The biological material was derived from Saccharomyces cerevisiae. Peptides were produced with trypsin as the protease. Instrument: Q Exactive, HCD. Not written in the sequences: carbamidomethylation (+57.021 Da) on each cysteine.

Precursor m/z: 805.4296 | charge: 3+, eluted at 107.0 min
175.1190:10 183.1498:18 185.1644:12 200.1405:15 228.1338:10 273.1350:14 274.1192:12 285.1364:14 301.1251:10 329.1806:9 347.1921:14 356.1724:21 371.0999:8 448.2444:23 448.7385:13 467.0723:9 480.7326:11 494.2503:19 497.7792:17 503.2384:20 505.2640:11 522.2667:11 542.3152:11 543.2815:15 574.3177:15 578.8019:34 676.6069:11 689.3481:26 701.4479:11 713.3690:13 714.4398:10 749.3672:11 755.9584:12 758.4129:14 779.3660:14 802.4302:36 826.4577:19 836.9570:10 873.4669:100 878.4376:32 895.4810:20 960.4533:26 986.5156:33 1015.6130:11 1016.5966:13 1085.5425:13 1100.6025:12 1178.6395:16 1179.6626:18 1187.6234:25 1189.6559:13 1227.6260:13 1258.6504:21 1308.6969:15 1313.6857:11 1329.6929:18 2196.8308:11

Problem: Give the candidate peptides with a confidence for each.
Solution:
* FHAFPILCVAASNIAIDNIAEK [fairly confident]

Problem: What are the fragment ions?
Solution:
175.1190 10 unassigned
183.1498 18 unassigned
185.1644 12 unassigned
200.1405 15 int(NI-CO)
228.1338 10 int(NI)
273.1350 14 unassigned
274.1192 12 int(LC)
285.1364 14 b2
301.1251 10 unassigned
329.1806 9 y3-H2O
347.1921 14 y3
356.1724 21 b3
371.0999 8 unassigned
448.2444 23 unassigned
448.7385 13 unassigned
467.0723 9 unassigned
480.7326 11 unassigned
494.2503 19 unassigned
497.7792 17 unassigned
503.2384 20 b4
505.2640 11 unassigned
522.2667 11 unassigned
542.3152 11 unassigned
543.2815 15 b9(2+)
574.3177 15 y5
578.8019 34 b10(2+)
676.6069 11 unassigned
689.3481 26 y6
701.4479 11 unassigned
713.3690 13 b6
714.4398 10 unassigned
749.3672 11 unassigned
755.9584 12 unassigned
758.4129 14 unassigned
779.3660 14 unassigned
802.4302 36 y7
826.4577 19 b7
836.9570 10 unassigned
873.4669 100 y8
878.4376 32 unassigned
895.4810 20 unassigned
960.4533 26 unassigned
986.5156 33 unassigned
1015.6130 11 unassigned
1016.5966 13 unassigned
1085.5425 13 b9
1100.6025 12 y10
1178.6395 16 unassigned
1179.6626 18 unassigned
1187.6234 25 y11
1189.6559 13 unassigned
1227.6260 13 b11
1258.6504 21 y12
1308.6969 15 unassigned
1313.6857 11 unassigned
1329.6929 18 y13
2196.8308 11 unassigned

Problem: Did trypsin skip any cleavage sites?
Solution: None were missed.

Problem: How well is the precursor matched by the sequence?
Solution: The expected m/z is 805.4227, making the error +8.5 ppm.